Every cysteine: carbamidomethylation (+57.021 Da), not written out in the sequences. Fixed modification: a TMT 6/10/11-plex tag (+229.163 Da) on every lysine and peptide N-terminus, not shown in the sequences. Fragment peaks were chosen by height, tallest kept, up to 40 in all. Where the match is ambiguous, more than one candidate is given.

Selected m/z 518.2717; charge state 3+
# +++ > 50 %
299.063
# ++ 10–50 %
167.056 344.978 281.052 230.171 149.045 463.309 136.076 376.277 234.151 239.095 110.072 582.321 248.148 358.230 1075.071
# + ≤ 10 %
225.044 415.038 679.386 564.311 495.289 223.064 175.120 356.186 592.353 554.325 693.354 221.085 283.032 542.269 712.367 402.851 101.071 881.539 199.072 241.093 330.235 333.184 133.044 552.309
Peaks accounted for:
m/z 376.277: y1 +K
m/z 463.309: y2 +S
m/z 592.353: y3 +E
m/z 679.386: y4 +S
m/z 358.230: b1 +Q
m/z 495.289: b2 +H
m/z 248.148: b2^2+
m/z 582.321: b3 +S
m/z 356.186: b4^2+ +E
m/z 564.311: b3-H2O
m/z 693.354: b4-H2O
m/z 330.235: a1
m/z 554.325: a3
m/z 101.071: immonium Q
m/z 110.072: immonium H
m/z 136.076: immonium Y
m/z 230.171: intact tag
Top hit: QHSEYSESK
Est. probability: 99%
Share of listed intensity explained: 34% | Neutral mass: 1551.793 Da

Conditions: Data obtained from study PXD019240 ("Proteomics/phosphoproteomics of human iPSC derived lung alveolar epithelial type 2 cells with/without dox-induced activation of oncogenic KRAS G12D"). The analysed material came from Homo sapiens. Conditions of this sample: strain: iPSC line with NKX2-1 GFP and SFTPC tdTomato reporters; material: iPSC-derived alveolar epithelial type 2 cells; genotype: doxycycline-inducible KRAS G12D in AAVS1; extract: whole proteome; tmt mix: doxycycline vs vehicle. Digest: trypsin. What were the spectra measured on? Q Exactive HF-X. Peaks come from MaxQuant's processed lists, in which most multiply charged fragments are given as 1+.